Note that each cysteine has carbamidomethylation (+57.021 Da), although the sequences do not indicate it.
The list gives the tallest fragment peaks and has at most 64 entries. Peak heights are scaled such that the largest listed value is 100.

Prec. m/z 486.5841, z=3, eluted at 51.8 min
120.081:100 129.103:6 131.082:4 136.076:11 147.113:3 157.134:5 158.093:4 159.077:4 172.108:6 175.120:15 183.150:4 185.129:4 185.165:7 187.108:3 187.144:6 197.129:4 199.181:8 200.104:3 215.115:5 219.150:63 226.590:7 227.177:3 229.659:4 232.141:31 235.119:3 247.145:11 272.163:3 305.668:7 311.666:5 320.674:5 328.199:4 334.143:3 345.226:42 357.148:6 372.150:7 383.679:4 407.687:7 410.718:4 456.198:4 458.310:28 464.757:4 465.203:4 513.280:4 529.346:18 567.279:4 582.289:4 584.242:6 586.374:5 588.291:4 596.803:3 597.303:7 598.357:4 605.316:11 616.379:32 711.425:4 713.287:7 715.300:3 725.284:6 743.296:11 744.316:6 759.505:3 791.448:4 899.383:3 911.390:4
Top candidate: FVQAGSEVSALLGR with an aluminium ion in place of three protons (+23.958 Da) (unlocalised), probability 90%
Protein match: ATP synthase subunit beta, chloroplastic (atpB, P19366); Measured neutral mass: 1456.730 Da
Assignments:
- imm. F, 120.08
- a2, 219.15
- y3, 345.23
- y6, 616.38
- y2, 232.14
- y4, 458.31
- y5, 529.35
- y1, 175.12
- b7, 743.30
- b2, 247.15
- int. LL-CO, 199.18
- y12-H2O++, 597.30
- b7-H2O, 725.28
- int. QA-CO, 172.11
- int. AL-CO, 157.13
- y2-NH3, 215.12
- b9-H2O, 911.39
- int. SA, 159.08
- int. SA-CO, 131.08
- y4++, 229.66
- y1-NH3, 158.09
- y3-NH3, 328.20
- int. AL, 185.13
- int. LL, 227.18
- a7, 715.30
- int. QA, 200.10
- int. VS, 187.11
- int. SAL, 272.16

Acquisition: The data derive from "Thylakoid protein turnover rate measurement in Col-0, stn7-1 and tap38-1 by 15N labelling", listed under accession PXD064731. Species sampled: Arabidopsis thaliana. Sample details: strain: Col-0; genotype: wild type; treatment: 15N metabolic labelling. Protease used: trypsin. Which instrument and fragmentation? Orbitrap Exploris 240 and HCD.